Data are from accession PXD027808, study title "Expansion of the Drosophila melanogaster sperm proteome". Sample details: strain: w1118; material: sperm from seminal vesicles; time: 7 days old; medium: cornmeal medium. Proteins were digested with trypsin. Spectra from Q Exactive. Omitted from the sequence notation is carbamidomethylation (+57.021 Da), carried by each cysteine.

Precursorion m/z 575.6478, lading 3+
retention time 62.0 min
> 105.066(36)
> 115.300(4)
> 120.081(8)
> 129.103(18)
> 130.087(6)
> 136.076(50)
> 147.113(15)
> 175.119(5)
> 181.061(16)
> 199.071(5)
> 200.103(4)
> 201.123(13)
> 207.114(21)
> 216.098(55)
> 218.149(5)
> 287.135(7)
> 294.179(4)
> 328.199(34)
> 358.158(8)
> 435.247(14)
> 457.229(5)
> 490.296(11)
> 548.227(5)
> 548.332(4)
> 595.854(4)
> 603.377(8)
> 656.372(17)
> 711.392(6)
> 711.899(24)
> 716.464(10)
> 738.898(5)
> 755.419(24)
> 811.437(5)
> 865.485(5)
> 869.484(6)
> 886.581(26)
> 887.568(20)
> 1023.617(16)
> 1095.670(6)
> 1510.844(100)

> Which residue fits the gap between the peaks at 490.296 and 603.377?
The residue mass of leucine or isoleucine (L/I) is 113.084, which matches the gap of 113.081.

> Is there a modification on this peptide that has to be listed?
Negative.

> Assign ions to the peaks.
175.119 -> y1 +R | 490.296 -> y4 +TTL | 603.377 -> y5 +L | 716.464 -> y6 +I | 886.581 -> y8 +GI | 1023.617 -> y9 +H | 755.419 -> y14++ | 216.098 -> b2 +SQ | 287.135 -> b3 +A | 711.392 -> y13-NH3++ | 199.071 -> b2-NH3

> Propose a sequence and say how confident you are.
SQAQSEAHGIILTTLR, secure